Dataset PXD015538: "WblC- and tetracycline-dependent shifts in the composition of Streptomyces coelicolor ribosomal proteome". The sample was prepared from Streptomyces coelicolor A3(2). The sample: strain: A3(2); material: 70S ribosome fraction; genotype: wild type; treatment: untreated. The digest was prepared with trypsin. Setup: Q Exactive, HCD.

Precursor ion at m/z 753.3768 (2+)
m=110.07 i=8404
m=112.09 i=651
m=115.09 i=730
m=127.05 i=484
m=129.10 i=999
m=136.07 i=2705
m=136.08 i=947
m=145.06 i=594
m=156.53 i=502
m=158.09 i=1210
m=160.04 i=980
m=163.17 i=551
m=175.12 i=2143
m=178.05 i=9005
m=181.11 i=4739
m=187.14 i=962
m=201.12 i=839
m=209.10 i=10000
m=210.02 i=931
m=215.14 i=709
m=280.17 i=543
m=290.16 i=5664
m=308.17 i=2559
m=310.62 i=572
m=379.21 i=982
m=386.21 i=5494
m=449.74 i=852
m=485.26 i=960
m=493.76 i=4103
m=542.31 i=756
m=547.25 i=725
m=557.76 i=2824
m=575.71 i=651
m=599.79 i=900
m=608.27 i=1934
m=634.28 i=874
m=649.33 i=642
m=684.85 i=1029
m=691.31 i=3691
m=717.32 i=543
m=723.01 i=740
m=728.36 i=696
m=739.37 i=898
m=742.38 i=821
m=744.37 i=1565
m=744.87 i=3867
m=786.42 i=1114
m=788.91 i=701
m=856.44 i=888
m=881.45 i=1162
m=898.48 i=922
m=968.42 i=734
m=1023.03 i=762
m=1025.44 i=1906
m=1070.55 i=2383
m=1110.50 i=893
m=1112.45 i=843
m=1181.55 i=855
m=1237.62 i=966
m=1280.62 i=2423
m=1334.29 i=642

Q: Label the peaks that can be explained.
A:
imm. H: 110.07
imm. R-NH3: 112.09
y1-NH3: 158.09
y1: 175.12
a2: 181.11
b2: 209.10
a3: 280.17
b3-H2O: 290.16
b3: 308.17
b4: 379.21
y4: 386.21
y8²⁺: 449.74
y5: 542.31
y12²⁺: 599.79
b7: 608.27
y13²⁺: 649.33
y14²⁺: 684.85
parent-H2O²⁺: 744.37
parent-NH3²⁺: 744.87
y8-NH3: 881.45
y8: 898.48
y12-NH3: 1181.55
y13-NH3: 1280.62

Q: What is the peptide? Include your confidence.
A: HAVAGGDLNERPGGR (99%)

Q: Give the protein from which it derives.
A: Endonuclease/exonuclease/phosphatase domain-containing protein (SCO2125, Q9S2L9), residues 159 to 173.

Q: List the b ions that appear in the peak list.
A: b2, b3, b4 and b7.

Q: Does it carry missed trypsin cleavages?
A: Zero.

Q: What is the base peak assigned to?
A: Assignment for m/z 209.10: b2, i.e. the first 2 residues (HA), charge 1+.